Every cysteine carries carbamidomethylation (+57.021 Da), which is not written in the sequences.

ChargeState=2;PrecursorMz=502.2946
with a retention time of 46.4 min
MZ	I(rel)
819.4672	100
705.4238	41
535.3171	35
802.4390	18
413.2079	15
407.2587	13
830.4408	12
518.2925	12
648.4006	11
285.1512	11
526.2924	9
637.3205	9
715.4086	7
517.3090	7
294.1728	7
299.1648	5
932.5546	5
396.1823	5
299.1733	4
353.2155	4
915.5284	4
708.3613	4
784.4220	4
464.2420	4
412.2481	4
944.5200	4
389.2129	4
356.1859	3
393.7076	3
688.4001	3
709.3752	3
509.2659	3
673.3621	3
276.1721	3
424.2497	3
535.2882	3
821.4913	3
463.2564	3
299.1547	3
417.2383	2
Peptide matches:
  ALNGIQIFK 0.99
Modified residues: none
Calculated monoisotopic mass: 1002.5862 Da
Precursor mass error: -11.5 ppm
Explained intensity: 73%
Bonds covered: 6 of 8
Neutral mass: 1002.575 Da
Residues the ladder does not order: I7-K9
Fragment matches:
407.2587 y3
535.3171 y4
648.4006 y5
705.4238 y6
353.2155 y6++
819.4672 y7
932.5546 y8
299.1733 b3
356.1859 b4
517.3090 y4-H2O
518.2925 y4-NH3
688.4001 y6-NH3
802.4390 y7-NH3
915.5284 y8-NH3
285.1512 int(LNG)
389.2129 int(QIF)
413.2079 int(NGIQ)

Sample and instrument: Digest: trypsin.